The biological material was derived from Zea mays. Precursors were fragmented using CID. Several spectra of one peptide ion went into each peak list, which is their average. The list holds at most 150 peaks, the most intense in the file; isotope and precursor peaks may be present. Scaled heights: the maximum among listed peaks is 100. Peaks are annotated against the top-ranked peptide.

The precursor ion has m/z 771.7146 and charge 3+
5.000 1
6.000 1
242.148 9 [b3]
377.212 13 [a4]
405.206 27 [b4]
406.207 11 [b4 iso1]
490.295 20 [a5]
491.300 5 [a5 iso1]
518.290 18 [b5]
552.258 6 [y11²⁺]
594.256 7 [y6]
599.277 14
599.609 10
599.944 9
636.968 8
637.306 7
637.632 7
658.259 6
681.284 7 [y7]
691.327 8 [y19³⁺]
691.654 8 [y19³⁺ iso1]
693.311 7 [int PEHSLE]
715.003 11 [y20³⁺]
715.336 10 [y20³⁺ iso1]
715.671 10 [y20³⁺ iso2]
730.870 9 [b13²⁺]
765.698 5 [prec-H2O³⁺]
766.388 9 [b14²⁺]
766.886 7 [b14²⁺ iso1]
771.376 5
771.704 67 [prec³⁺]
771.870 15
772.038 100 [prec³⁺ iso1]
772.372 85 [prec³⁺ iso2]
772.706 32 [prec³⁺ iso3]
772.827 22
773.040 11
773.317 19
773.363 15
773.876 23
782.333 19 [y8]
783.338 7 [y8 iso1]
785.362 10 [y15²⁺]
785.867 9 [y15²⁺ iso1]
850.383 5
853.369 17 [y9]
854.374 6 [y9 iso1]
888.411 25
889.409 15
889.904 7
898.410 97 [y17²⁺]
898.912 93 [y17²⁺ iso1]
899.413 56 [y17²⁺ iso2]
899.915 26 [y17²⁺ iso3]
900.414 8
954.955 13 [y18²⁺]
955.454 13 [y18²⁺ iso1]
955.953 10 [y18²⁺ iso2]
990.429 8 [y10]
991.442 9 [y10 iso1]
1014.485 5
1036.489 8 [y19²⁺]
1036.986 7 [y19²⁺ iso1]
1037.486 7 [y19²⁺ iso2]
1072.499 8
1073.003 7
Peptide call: GLAYIPEHSLEIHATSGMSSGR
Certainty: probable, 90%
PTMs: none
Matched intensity: 78%
Cleavages seen: 11 of 21